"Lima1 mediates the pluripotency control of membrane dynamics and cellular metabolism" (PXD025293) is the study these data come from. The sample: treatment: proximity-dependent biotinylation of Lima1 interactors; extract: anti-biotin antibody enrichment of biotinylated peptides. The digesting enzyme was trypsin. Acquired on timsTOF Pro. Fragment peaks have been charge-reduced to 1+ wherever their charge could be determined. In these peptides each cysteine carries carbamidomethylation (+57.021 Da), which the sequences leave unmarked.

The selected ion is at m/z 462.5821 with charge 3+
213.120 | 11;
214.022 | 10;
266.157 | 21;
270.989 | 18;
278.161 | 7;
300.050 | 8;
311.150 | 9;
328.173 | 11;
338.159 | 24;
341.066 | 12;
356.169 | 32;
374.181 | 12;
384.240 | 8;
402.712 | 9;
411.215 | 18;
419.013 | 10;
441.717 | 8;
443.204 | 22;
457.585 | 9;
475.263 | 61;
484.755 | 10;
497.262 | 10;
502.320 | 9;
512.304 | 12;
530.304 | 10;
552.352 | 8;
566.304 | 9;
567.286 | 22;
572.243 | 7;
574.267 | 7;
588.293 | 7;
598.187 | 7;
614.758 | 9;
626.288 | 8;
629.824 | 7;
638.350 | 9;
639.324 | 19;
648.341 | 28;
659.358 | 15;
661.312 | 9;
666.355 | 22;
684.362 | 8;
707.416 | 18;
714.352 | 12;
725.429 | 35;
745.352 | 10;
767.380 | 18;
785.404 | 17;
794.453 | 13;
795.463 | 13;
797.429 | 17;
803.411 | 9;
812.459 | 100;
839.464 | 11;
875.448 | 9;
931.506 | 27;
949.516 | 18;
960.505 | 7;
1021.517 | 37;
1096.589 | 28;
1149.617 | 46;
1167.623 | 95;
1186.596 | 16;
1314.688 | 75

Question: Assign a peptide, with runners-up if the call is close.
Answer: AFAFHSTLQVHK, probability 99%

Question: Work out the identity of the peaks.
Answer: [(356.169, "internal-AFH"), (443.204, "internal-AFHS"), (475.263, "y8++"), (574.267, "b5"), (661.312, "b6"), (707.416, "y6-H2O"), (725.429, "y6"), (794.453, "y7-H2O"), (795.463, "y7-H2O isotope"), (812.459, "y7"), (875.448, "b8"), (931.506, "y8-H2O"), (949.516, "y8"), (1096.589, "y9"), (1149.617, "y10-H2O"), (1167.623, "y10"), (1314.688, "y11")]

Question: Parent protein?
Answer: Zinc finger protein 431 (Znf431, E9QAG8), residues 168 to 179 (shared; other genes: 2).

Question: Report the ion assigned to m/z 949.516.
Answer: For m/z 949.516, the assignment is y8: the last 8 residues (HSTLQVHK), charge 1+.

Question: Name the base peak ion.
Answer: The peak at m/z 812.459 comes from y7, that is, the last 7 residues (STLQVHK), charge 1+.